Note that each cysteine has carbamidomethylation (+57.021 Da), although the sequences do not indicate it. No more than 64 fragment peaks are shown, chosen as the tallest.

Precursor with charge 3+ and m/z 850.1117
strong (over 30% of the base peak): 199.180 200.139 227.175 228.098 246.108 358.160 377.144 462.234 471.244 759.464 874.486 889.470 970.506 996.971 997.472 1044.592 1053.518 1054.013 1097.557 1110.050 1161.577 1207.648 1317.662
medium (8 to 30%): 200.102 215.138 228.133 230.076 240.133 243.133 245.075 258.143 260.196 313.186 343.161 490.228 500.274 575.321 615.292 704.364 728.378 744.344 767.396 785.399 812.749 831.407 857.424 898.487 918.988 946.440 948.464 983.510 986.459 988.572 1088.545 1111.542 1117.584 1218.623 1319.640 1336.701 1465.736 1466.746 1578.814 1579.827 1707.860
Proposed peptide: ILEDIEKEIEEYGLDKEEILK [firm, 99%]
Modified residues: none
Chemical formula: C114H186N24O41
Precursor mass error: -2.9 ppm
Intensity explained: 35%
Protein's organism: Mytilus edulis
Residues the ladder does not order: E3-D4, I5-K7, G13-L14, K16-I19, L20-K21
Ion assignments:
a2 199.180
b2 227.175
y9 1044.592
b4 471.244
y10 1207.648
y7 874.486
int. LED 358.160
y6 759.464
y19²⁺ 1161.577
b8 970.506
y12 M+1 1466.746
y12 1465.736
y2 260.196
y11 1336.701
y13 M+1 1579.827
y14 1707.860
int. IEKE 500.274
y13 1578.814

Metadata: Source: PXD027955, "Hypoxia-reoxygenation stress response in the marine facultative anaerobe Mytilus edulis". Species of origin: Mytilus edulis. The sample: material: digestive gland mitochondria; extract: phosphoprotein enrichment; treatment: hypoxia-reoxygenation (10 min anoxia, 15 min reoxygenation). The sample was digested using trypsin. Instrument: Q Exactive.